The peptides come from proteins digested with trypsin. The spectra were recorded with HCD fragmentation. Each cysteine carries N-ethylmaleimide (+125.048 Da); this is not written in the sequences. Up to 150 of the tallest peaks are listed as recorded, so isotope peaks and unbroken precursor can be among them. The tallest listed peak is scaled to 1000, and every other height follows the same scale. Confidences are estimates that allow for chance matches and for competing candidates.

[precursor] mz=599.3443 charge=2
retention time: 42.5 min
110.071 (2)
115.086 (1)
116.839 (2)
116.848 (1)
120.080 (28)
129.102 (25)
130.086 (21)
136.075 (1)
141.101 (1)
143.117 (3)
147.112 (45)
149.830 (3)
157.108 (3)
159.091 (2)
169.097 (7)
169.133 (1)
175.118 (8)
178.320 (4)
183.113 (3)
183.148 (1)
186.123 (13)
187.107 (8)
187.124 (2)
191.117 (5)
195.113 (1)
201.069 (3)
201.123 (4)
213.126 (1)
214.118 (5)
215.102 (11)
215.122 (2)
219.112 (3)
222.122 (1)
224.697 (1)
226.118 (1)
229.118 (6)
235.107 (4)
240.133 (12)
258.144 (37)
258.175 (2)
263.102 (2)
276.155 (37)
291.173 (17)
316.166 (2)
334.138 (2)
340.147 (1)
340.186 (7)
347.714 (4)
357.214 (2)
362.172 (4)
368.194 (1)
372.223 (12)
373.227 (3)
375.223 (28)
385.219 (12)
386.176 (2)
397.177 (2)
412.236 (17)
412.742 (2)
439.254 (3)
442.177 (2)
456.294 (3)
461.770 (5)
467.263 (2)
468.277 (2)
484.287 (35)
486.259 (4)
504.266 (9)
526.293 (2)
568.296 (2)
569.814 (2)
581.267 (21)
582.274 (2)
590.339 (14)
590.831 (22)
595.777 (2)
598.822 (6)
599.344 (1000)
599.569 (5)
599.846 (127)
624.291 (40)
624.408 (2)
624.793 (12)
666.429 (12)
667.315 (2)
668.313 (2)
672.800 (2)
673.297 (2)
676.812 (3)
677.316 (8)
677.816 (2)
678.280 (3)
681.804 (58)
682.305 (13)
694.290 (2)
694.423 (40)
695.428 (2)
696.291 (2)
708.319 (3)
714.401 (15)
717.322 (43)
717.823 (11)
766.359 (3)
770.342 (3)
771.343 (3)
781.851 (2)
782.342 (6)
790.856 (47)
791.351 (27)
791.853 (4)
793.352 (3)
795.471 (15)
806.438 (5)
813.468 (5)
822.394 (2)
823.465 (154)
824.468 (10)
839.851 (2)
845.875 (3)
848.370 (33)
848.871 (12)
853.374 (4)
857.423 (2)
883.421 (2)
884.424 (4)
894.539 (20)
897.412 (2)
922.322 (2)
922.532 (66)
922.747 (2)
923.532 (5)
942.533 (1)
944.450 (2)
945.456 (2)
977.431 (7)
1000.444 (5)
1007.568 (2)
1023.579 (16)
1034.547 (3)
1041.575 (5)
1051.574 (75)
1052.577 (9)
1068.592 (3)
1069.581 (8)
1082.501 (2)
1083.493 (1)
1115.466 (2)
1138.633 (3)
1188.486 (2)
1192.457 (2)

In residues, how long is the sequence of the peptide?
A total of 10 residues.

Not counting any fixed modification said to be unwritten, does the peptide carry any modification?
Negative.

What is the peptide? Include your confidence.
1. RVEVPIEVEK [99%]

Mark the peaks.
129.102 is y1-18, 130.086 is y1-17, 147.112 is y1, 201.123 is internal-VE-28, 229.118 is internal-VE, 258.144 is y2-18, 276.155 is y2, 291.173 is b5^2, 340.186 is internal-PIE, 347.714 is b6^2, 357.214 is y3-18, 368.194 is b3-17, 375.223 is y3, 385.219 is b3, 412.236 is b7^2, 412.742 is b7^2 13C, 439.254 is internal-EVPI, 456.294 is a4, 461.770 is b8^2, 467.263 is b4-17, 484.287 is b4, 486.259 is y4-18, 504.266 is y4, 526.293 is b9^2, 568.296 is internal-PIEVE, 590.339 is precursor-18^2, 590.831 is precursor-17^2, 599.344 is precursor^2, 599.846 is precursor^2 13C, 666.429 is a6, 694.423 is b6, 695.428 is b6 13C, 714.401 is y6, 795.471 is a7, 806.438 is b7-17, 813.468 is y7, 823.465 is b7, 824.468 is b7 13C, 894.539 is a8, 922.532 is b8, 923.532 is b8 13C, 1023.579 is y9-18, 1034.547 is b9-17, 1041.575 is y9, 1051.574 is b9, 1052.577 is b9 13C

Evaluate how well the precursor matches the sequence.
A theoretical m/z of 599.3455 puts the error at -2.0 ppm.

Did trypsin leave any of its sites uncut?
The count is 1, after R1.

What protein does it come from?
BY PROTMAP: gi|342320351|gb|EGU12292.1| putative Tubulin binding protein [Rhodotorula glutinis ATCC 204091] (FGENESH: predicted gene_18.55, A0A0K3CRB4, Rhodotorula toruloides), residues 1145 to 1154 (shared; other genes: 1).